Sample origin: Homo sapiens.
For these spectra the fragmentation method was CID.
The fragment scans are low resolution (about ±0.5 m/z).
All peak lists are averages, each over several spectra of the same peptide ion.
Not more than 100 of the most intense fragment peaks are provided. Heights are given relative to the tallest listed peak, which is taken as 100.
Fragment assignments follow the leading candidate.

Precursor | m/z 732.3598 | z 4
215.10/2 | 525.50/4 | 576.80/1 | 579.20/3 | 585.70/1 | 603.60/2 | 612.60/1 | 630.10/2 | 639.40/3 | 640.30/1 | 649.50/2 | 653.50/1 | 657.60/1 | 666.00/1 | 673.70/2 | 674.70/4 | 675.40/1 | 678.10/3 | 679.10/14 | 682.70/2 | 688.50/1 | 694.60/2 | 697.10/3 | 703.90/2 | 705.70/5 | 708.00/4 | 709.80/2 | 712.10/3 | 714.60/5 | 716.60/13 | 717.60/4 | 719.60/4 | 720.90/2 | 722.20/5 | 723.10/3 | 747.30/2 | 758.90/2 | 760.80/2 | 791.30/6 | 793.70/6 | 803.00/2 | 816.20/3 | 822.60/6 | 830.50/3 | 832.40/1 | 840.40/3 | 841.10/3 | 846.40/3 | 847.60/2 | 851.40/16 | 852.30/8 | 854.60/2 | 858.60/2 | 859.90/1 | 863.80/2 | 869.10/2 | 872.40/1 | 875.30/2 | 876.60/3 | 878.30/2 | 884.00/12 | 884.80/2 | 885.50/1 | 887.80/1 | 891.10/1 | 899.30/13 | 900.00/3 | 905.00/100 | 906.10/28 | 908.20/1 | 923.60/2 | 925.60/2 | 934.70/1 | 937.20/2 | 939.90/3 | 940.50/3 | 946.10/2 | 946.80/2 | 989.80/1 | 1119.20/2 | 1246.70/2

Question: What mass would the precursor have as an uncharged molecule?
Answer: 2925.410 Da, calculated as (m/z − 1.00728) × 4.

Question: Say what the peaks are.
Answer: 579.20 y5, 840.40 y14^2+, 851.40 y22^3+

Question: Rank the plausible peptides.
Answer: TIC(cam)SSVDKLDKVSWEEVKNEM(ox)VGEK [high]